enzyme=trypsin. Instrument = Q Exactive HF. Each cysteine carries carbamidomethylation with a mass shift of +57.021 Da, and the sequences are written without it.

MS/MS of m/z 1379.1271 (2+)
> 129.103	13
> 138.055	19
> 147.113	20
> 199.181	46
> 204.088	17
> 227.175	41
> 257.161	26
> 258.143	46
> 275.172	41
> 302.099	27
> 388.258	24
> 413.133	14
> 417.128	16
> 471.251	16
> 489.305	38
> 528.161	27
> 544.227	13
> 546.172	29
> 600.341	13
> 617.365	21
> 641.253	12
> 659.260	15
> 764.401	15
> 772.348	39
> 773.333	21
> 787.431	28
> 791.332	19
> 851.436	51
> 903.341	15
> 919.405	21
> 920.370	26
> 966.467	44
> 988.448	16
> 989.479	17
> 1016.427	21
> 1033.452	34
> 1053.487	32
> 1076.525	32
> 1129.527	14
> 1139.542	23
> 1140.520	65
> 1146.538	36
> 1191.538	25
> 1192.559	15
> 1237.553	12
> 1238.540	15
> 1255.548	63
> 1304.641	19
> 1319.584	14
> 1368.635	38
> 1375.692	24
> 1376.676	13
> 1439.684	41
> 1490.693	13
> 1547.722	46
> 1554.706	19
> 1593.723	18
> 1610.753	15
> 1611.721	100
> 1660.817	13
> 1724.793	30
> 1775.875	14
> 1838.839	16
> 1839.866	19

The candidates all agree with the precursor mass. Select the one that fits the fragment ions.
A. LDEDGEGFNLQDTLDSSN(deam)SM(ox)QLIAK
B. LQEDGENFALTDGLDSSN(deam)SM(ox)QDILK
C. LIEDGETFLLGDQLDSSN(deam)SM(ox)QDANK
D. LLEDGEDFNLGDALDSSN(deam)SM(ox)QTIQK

Option: D; peptide: LLEDGEDFNLGDALDSSN(deam)SM(ox)QTIQK. b and y ions matched: 2 for A, 2 for B, 3 for C and 23 for D.

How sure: firm, 98%
Interpreted peaks: 1611.721 (y15), 1140.520 (y10), 1255.548 (y11), 851.436 (y7), 1547.722 (y15-CH4SO), 258.143 (y2-NH3), 199.181 (a2), 966.467 (y8), 275.172 (y2), 1439.684 (y13), 227.175 (b2), 772.348 (b7), 1368.635 (y12), 489.305 (y4), 1146.538 (b10), 1033.452 (b9), 1076.525 (y10-CH4SO), 1053.487 (y9), 1724.793 (y16), 787.431 (y7-CH4SO), 302.099 (int(EDG)), 257.161 (y2-H2O), 388.258 (y3), 1016.427 (b9-NH3), 617.365 (y5), 919.405 (b8), 147.113 (y1), 1304.641 (y12-CH4SO), 1554.706 (y14), 1593.723 (y15-H2O), 1838.839 (y17), 417.128 (int(DGED)), 471.251 (b4), 764.401 (y6), 1238.540 (y11-NH3), 1129.527 (b10-NH3), 600.341 (y5-NH3), 1660.817 (y16-CH4SO), 129.103 (y1-H2O), 1237.553 (y11-H2O)